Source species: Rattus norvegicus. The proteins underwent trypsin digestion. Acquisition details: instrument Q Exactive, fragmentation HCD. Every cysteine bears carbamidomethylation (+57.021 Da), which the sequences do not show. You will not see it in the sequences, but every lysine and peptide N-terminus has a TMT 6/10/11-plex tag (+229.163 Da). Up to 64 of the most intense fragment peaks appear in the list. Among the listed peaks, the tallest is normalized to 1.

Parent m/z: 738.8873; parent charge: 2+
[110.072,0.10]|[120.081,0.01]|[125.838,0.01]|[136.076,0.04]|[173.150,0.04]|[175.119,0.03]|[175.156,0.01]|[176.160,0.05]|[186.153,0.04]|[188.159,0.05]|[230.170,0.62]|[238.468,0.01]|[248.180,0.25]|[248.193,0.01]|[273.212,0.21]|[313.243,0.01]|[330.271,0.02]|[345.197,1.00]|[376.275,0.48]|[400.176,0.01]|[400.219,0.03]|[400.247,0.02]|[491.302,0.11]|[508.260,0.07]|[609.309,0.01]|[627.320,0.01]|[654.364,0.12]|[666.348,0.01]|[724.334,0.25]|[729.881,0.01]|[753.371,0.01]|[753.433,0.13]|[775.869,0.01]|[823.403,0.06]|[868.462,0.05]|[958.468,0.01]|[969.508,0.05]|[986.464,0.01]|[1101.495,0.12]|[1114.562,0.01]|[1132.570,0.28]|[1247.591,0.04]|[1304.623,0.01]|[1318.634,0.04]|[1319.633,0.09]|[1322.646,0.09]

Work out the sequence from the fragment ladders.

The precursor sits at m/z 738.8873 with charge 2+, so the neutral mass is 1475.760 Da.

Stepping through the y ions from the C-terminus, beginning from water plus a proton (19.018):
y1 376.275: +357.257 = K(+229.16)
y2 491.302: +115.027 = D
y3 654.364: +163.062 = Y
y4 753.433: +99.069 = V
y5 868.462: +115.029 = D
y6 969.508: +101.046 = T
y7 1132.570: +163.062 = Y
Beyond the last y ion, up to the whole peptide (MH+): 344.20 = a mass that would fit D, after taking off the terminal +229.16

Stepping through the b ions from the N-terminus, beginning from a proton (1.007):
b1 345.197: +344.190 = a mass that would fit D, after taking off the terminal +229.16
b2 508.260: +163.063 = Y
b3 609.309: +101.049 = T
b4 724.334: +115.025 = D
b5 823.403: +99.069 = V
b6 986.464: +163.061 = Y
b7 1101.495: +115.031 = D
Beyond the last b ion, up to the whole peptide (MH+, less water): 357.26 = K(+229.16)

Reading, N- to C-terminus: [344.190]YTDVYDK (unresolved stretches are given as masses).

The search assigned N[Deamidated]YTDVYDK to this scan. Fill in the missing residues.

344.190 = [TMT6plex]-N[Deamidated] (calculated 344.190)
The peptide's calculated mass is 1475.755 Da.

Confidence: 99%
Fragment ions:
345.197: b1+
230.170: whole tag
376.275: y1+
1132.570: y7+
724.334: b4+
753.433: y4+
1101.495: b7+
654.364: y3+
491.302: y2+
508.260: b2+
823.403: b5+
868.462: y5+
969.508: y6+
136.076: imm(Y)
609.309: b3+
986.464: b6+
1114.562: y7-H2O+
729.881: precursor-H2O++
958.468: a6+